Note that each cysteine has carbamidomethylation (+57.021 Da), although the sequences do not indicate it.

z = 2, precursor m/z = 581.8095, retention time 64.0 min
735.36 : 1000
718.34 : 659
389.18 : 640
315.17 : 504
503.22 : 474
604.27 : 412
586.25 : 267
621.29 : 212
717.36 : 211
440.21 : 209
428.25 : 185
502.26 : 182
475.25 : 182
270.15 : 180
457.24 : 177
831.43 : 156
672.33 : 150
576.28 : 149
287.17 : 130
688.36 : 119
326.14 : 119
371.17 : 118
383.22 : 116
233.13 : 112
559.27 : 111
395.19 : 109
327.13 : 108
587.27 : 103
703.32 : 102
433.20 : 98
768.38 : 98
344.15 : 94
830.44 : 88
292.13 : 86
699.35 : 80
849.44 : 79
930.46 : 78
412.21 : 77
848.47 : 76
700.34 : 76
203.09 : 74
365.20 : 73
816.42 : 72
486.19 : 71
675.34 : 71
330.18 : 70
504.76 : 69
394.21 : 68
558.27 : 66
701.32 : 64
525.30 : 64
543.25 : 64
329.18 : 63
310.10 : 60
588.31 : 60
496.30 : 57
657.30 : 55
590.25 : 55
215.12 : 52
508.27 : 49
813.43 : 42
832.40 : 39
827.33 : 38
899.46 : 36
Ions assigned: y6 735.36 | y6-NH3 718.34 | int. PYQ 389.18 | b3 315.17 | int. PYQN 503.22 | int. PYQNT 604.27 | y5-NH3 621.29 | y6-H2O 717.36 | b4 428.25 | int. LPYQ 502.26 | y4 475.25 | y4-H2O 457.24 | y7-NH3 831.43 | a3 287.17 | b6 688.36 | y7-H2O 830.44 | int. YQ 292.13 | b8 930.46 | y7 848.47 | b7 816.42 | b5 525.30 | y3-H2O 329.18 | b5-NH3 508.27
Sequence: SNILPYQNTL
Confidence: 99%
Chemical formula: C52H83N13O17 | Theoretical neutral mass: 1161.6030 Da | Explained intensity: 61% | Protein's organism: Escherichia coli

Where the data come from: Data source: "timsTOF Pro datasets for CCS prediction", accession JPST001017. The specimen is from Escherichia coli. Recorded for this sample: run type: fraction series; extract: tryptic digest, SCX StageTip fractionation; fraction: SCX fraction 2. The proteins were cleaved with trypsin. The measurements were made on timsTOF Pro.